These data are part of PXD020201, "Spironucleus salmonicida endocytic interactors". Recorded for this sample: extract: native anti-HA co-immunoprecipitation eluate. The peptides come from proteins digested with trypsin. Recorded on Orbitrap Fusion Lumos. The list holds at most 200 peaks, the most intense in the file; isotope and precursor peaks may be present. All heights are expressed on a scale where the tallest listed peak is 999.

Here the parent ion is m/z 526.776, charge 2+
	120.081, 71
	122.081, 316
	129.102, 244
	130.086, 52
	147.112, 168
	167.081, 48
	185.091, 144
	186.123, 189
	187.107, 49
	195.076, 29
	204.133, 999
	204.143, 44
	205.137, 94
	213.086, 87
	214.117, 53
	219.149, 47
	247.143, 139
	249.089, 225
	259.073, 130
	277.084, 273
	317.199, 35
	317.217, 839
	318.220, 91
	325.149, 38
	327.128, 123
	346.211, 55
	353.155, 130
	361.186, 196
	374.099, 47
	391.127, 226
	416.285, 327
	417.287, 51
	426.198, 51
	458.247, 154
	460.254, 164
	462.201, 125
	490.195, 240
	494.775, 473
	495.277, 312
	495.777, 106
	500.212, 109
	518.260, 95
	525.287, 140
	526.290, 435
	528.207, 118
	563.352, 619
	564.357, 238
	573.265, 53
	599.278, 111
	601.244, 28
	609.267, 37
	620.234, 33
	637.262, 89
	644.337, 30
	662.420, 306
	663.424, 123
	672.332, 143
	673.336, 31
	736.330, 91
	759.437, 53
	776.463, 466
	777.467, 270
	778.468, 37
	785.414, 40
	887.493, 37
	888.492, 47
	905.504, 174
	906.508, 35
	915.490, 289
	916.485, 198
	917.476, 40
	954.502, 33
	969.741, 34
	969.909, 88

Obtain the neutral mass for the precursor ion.
Multiplying (m/z − 1.00728) by 2 gives a neutral mass of 1051.537 Da.

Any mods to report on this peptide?
Yes. Reportable: oxidation on M1.

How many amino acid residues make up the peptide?
It has 9 residues.

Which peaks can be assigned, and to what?
y2 at 204.133; y3 at 317.217; y5 at 563.352; p-CH4SO 2+ at 494.775; y7 at 776.463; y4 at 416.285; p-CH4SO 2+ iso1 at 495.277; y6 at 662.420; b2 at 277.084; y7 iso1 at 777.467; y1-H2O at 129.102; b4 at 490.195; y5 iso1 at 564.357; b3 at 391.127; a2 at 249.089; internal NVF at 361.186; y2-H2O at 186.123; y8 at 905.504; y1 at 147.112; internal NVFV at 460.254; b6-CH4SO at 672.332; internal VF at 247.143; b2-H2O at 259.073; a4 at 462.201; b3-CH4SO at 327.128; y6 iso1 at 663.424; p-CH4SO 2+ iso2 at 495.777; p-NH3 2+ at 518.260; y2 iso1 at 205.137; b6 at 736.330; y3 iso1 at 318.220; b5 at 637.262; b2-CH4SO at 213.086; imm(F) at 120.081; internal VFV at 346.211; internal NV at 214.117; b5-CH4SO at 573.265; y7-NH3 at 759.437; y1-NH3 at 130.086; y4 iso1 at 417.287; b4-CH4SO at 426.198; y2-NH3 at 187.107; b3-NH3 at 374.099; internal VF-CO at 219.149; b7-CH4SO at 785.414; y7 iso2 at 778.468; a5 at 609.267; y8-H2O at 887.493; y8 iso1 at 906.508; b5-NH3 at 620.234; b6-CH4SO iso1 at 673.336

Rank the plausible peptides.
M[+15.9949]ENVFVIGK - firm

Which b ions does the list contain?
b2, b3, b4, b5 and b6.

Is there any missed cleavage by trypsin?
There are none.

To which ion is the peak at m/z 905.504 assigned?
The annotation at m/z 905.504 is y8, which stands for the last 8 residues (ENVFVIGK), charge 1+.